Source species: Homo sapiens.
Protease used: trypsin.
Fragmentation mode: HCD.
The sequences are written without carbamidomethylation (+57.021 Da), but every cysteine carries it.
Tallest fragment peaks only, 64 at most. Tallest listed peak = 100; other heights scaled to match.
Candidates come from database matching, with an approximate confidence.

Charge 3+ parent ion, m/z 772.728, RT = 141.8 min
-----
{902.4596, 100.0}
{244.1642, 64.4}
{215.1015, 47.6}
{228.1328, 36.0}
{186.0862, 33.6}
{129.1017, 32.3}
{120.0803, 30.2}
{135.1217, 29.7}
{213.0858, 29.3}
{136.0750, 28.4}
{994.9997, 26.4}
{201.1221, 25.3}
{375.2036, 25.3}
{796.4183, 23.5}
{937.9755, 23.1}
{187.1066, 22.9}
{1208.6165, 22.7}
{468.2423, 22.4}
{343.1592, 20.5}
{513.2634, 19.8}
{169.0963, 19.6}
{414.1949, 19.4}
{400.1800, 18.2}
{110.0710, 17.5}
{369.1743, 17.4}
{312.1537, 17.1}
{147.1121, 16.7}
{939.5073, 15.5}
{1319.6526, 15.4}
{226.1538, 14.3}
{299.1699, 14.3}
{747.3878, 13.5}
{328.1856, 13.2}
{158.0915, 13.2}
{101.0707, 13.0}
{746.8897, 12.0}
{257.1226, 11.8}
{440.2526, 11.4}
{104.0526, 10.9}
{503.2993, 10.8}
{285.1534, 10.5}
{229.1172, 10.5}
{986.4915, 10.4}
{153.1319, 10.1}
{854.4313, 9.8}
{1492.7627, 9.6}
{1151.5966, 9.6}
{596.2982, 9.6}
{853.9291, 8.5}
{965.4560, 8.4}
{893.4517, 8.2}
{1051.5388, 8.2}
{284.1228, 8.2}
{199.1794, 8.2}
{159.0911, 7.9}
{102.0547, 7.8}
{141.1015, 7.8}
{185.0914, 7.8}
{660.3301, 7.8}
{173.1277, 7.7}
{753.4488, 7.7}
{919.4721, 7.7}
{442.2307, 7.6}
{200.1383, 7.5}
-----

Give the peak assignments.
101.0707 = imm. Q, 104.0526 = imm. M, 110.0710 = imm. H, 129.1017 = y1-H2O, 141.1015 = int. AP-CO, 147.1121 = y1, 158.0915 = int. NA-CO, 159.0911 = imm. W, 169.0963 = int. AP, 185.0914 = int. PD-CO, 186.0862 = int. NA, 187.1066 = a2, 200.1383 = int. IN-CO, 201.1221 = int. DI-CO, 213.0858 = int. PD, 215.1015 = b2, 226.1538 = y2-H2O, 228.1328 = int. IN, 229.1172 = int. DI, 244.1642 = y2, 284.1228 = int. APD, 285.1534 = int. GVQ, 299.1699 = int. INA, 312.1537 = int. PDV, 328.1856 = b3, 343.1592 = int. DIN, 369.1743 = int. PDVG, 375.2036 = y3, 414.1949 = int. DINA, 442.2307 = b4, 468.2423 = int. PDVGV, 503.2993 = y4, 513.2634 = b5, 596.2982 = y10-NH3++, 660.3301 = y11-NH3++, 746.8897 = y13++, 747.3878 = y13++ M+1, 796.4183 = y14++, 853.9291 = y15++, 854.4313 = y15++ M+1, 893.4517 = y16-H2O++, 902.4596 = y16++, 937.9755 = y17++, 986.4915 = y18-NH3++, 994.9997 = y18++, 1051.5388 = y19++, 1151.5966 = y9, 1208.6165 = y10, 1319.6526 = y11-NH3, 1492.7627 = y13

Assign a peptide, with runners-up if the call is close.
1. VDINAPDVGVQGPDWHLKMPK, 0.99

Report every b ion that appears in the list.
b2, b3, b4 and b5.

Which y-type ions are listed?
y1, y2, y3, y4, y9, y10, y13, y14, y15, y16, y17, y18 and y19.

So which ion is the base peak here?
It is y16++ at m/z 902.4596: the last 16 residues (PDVGVQGPDWHLKMPK), charge 2+.